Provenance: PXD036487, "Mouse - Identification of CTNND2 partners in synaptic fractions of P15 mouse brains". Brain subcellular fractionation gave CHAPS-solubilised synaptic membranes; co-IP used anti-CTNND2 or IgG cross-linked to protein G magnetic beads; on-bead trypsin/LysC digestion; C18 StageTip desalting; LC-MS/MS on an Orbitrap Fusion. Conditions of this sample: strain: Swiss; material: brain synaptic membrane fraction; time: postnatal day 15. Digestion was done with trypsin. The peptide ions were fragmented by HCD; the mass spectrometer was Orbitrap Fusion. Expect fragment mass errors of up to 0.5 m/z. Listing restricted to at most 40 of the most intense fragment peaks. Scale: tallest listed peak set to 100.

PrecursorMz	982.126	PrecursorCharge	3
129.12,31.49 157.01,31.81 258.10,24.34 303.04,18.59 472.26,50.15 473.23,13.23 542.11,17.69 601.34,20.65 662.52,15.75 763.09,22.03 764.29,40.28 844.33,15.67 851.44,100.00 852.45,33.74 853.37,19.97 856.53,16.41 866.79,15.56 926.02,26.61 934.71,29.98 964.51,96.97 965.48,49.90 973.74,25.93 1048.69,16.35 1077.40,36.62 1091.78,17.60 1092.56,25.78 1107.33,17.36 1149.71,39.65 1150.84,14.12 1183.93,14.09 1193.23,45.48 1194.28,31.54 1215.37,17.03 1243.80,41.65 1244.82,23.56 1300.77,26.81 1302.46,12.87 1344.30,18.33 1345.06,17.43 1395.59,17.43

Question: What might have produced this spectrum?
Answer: GVTSNTSDSESSSKGQEDAILSYEPVTR
Est. probability: 99%

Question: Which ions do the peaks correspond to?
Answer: [(129.12, "a2"), (157.01, "b2"), (258.10, "b3"), (472.26, "y4"), (473.23, "y4 M+1"), (601.34, "y5"), (764.29, "y6"), (844.33, "y15-H2O 2+"), (851.44, "y7"), (852.45, "y7 M+1"), (934.71, "b19 2+"), (964.51, "y8"), (965.48, "y8 M+1"), (1048.69, "y19 2+"), (1077.40, "y9"), (1091.78, "y20 2+"), (1149.71, "y21 2+"), (1183.93, "y22-H2O 2+"), (1193.23, "y22 2+"), (1243.80, "y23 2+"), (1300.77, "y24 2+"), (1344.30, "y25 2+")]

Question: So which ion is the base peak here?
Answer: The ion observed at m/z 851.44 is y7. It represents the last 7 residues (SYEPVTR), charge 1+.